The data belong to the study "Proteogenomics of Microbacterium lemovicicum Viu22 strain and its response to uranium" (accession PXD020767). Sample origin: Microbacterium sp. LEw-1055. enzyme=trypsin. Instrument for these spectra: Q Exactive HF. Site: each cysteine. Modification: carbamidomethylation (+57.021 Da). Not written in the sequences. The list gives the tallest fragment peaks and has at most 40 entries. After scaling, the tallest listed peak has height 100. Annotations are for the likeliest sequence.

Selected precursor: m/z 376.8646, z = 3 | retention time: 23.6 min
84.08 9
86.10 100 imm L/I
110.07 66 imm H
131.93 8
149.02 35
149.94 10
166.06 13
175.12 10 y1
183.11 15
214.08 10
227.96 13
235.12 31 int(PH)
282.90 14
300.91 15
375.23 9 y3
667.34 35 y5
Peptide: LNPHYEVTR, probability 90%
Calculated mass: 1127.5724 Da | Error: -0.3 ppm | Explained intensity: 64% | Bond coverage: 3 of 8 | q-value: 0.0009